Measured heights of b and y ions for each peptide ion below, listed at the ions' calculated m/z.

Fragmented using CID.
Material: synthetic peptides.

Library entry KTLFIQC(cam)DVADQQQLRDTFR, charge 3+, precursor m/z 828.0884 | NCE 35
(322.187, 20) y2
(343.234, 20) b3
(423.235, 160) y3
(446.241, 40) b7++
(468.257, 30) y7++
(490.302, 40) b4
(503.755, 20) b8++
(532.286, 20) y8++
(538.262, 30) y4
(553.289, 10) b9++
(588.808, 30) b10++
(596.315, 400) y9++
(603.386, 90) b5
(646.321, 30) b11++
(653.829, 70) y10++
(689.347, 100) y11++
(694.363, 30) y5
(710.350, 30) b12++
(731.445, 20) b6
(738.881, 480) y12++
(774.380, 70) b13++
(796.395, 450) y13++
(807.447, 300) y6
(838.409, 30) b14++
(876.410, 370) y14++
(891.476, 40) b7
(894.951, 30) b15++
(935.506, 30) y7
(940.439, 580) y15++
(973.002, 30) b16++
(996.981, 660) y16++
(1006.503, 110) b8
(1030.515, 270) b17++
(1063.564, 30) y8
(1070.516, 700) y17++
(1081.039, 50) b18++
(1105.571, 50) b9
(1127.058, 720) y18++
(1154.573, 70) b19++
(1176.608, 50) b10
(1177.582, 1000) y19++
(1191.623, 100) y9
(1291.635, 160) b11

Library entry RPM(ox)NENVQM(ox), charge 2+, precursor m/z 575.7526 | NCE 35
(166.053, 130) y1
(254.161, 43) b2
(294.112, 348) y2
(393.180, 87) y3
(401.197, 43) b3
(429.200, 174) b7++
(493.230, 565) b8++
(507.223, 87) y4
(515.240, 87) b4
(644.282, 87) b5
(758.325, 217) b6
(857.393, 870) b7
(897.344, 43) y7
(985.452, 1000) b8

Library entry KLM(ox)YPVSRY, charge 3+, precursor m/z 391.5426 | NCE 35
(182.081, 100) y1
(213.111, 20) y3++
(262.645, 50) y4++
(276.646, 40) b4++
(311.171, 410) y5++
(325.173, 650) b5++
(338.182, 20) y2
(374.707, 250) b6++
(425.214, 1000) y3
(466.221, 20) y7++
(524.283, 190) y4
(552.285, 380) b4
(621.336, 80) y5
(649.338, 30) b5

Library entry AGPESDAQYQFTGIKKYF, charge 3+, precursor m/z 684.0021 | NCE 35
(628.257, 111) b7
(647.845, 167) y10++
(698.424, 278) y5
(711.874, 56) y11++
(747.393, 333) y12++
(755.445, 56) y6
(804.906, 500) y13++
(848.422, 1000) y14++
(861.428, 56) b16++
(912.944, 333) y15++
(961.470, 333) y16++

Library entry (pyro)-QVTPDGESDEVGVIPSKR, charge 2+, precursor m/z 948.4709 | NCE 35
(303.214, 10) y2
(312.155, 10) b3
(390.246, 20) y3
(487.299, 1000) y4
(492.795, 20) y9++
(524.235, 20) b5
(581.257, 30) b6
(593.825, 50) y11++
(600.383, 610) y5
(686.857, 830) y13++
(699.451, 70) y6
(710.299, 120) b7
(744.370, 20) y14++
(756.473, 640) y7
(792.897, 350) y15++
(797.331, 40) b8
(843.421, 130) y16++
(855.541, 250) y8
(912.358, 60) b9
(984.584, 310) y9
(1041.401, 130) b10
(1099.611, 120) y10
(1140.469, 110) b11
(1186.643, 260) y11
(1197.491, 90) b12
(1296.559, 60) b13
(1315.685, 20) y12
(1372.707, 50) y13
(1409.643, 20) b14
(1487.734, 10) y14
(1584.786, 20) y15

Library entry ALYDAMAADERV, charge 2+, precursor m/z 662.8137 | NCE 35
(274.187, 110) y2
(348.192, 50) b3
(403.230, 510) y3
(463.219, 120) b4
(489.221, 40) y9++
(518.257, 500) y4
(534.256, 240) b5
(570.753, 440) y10++
(589.294, 730) y5
(604.274, 1000) b11++
(627.295, 50) y11++
(736.333, 480) b7
(791.372, 440) y7
(807.371, 370) b8
(862.409, 200) y8
(922.398, 130) b9
(977.436, 250) y9
(1051.440, 80) b10
(1140.499, 180) y10
(1207.541, 20) b11

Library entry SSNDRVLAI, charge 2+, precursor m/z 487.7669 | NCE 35
(175.071, 20) b2
(203.139, 420) y2
(316.223, 60) y3
(386.701, 60) b7++
(400.735, 40) y7++
(404.141, 260) b4
(415.292, 80) y4
(422.220, 1000) b8++
(444.251, 20) y8++
(560.242, 50) b5
(571.393, 30) y5
(659.311, 190) b6
(686.420, 40) y6
(772.395, 960) b7
(800.462, 100) y7
(843.432, 780) b8

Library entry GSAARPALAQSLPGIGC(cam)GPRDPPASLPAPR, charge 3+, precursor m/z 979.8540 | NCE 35
(440.262, 10) y4
(443.236, 30) b5
(795.447, 10) b9
(905.520, 670) y9
(907.970, 100) y18++
(923.506, 20) b10
(959.507, 40) b20++
(964.512, 10) y19++
(1008.028, 60) y20++
(1010.538, 10) b11
(1017.021, 1000) b21++
(1020.547, 20) y10
(1107.576, 20) y22++
(1123.622, 50) b12
(1164.118, 10) y23++
(1193.108, 10) b25++
(1248.163, 110) y25++
(1249.650, 90) b26++
(1333.695, 40) b28++
(1390.780, 20) b15

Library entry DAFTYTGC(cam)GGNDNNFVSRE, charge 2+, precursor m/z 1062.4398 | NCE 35
(304.162, 30) y2
(334.140, 20) b3
(391.194, 520) y3
(435.187, 80) b4
(490.262, 360) y4
(598.251, 60) b5
(604.768, 20) y11++
(637.330, 340) y5
(684.784, 10) y12++
(699.298, 160) b6
(713.294, 60) y13++
(751.373, 250) y6
(756.320, 80) b7
(763.818, 150) y14++
(845.350, 360) y15++
(865.416, 320) y7
(895.874, 550) y16++
(916.351, 200) b8
(969.408, 590) y17++
(973.372, 80) b9
(980.443, 870) y8
(988.913, 550) b18++
(1004.926, 750) y18++
(1030.393, 300) b10
(1094.486, 190) y9
(1144.436, 100) b11
(1151.508, 300) y10
(1208.529, 680) y11
(1259.463, 110) b12
(1368.560, 310) y12
(1373.506, 100) b13
(1425.581, 1000) y13
(1487.549, 150) b14
(1526.629, 800) y14
(1634.618, 180) b15
(1689.692, 170) y15
(1733.686, 300) b16
(1790.740, 50) y16
(1820.718, 60) b17

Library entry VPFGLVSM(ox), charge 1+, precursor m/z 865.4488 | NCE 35
(253.085, 30) y2
(344.197, 20) b3
(352.154, 30) y3
(401.218, 20) b4
(465.238, 20) y4
(514.302, 680) b5
(522.259, 60) y5
(613.371, 1000) b6
(669.328, 80) y6
(700.403, 220) b7
(766.380, 160) y7

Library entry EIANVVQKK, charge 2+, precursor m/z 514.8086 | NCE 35
(243.134, 143) b2
(275.208, 286) y2
(393.745, 714) y7++
(403.266, 286) y3
(450.287, 428) y8++
(502.335, 857) y4
(601.403, 286) y5
(715.446, 286) y6
(754.409, 714) b7
(786.483, 1000) y7
(882.504, 1000) b8

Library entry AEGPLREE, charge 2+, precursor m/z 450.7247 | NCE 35
(148.060, 27) y1
(201.087, 365) b2
(258.108, 95) b3
(277.103, 41) y2
(322.174, 54) y5++
(350.685, 703) y6++
(377.198, 68) b7++
(415.206, 81) y7++
(433.204, 487) y3
(468.245, 41) b5
(546.288, 27) y4
(624.346, 81) b6
(643.341, 162) y5
(700.362, 1000) y6
(753.389, 95) b7

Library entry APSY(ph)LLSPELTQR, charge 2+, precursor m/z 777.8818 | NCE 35
(303.178, 20) y2
(404.225, 60) y3
(499.159, 40) b4
(517.309, 80) y4
(612.243, 160) b5
(646.352, 30) y5
(693.837, 20) y11++
(725.327, 400) b6
(742.363, 160) y12++
(743.405, 1000) y6
(812.359, 180) b7
(830.437, 880) y7
(943.521, 280) y8
(1038.454, 40) b9
(1056.605, 120) y9
(1151.538, 30) b10
(1299.634, 30) y10
(1380.645, 20) b12
(1386.667, 40) y11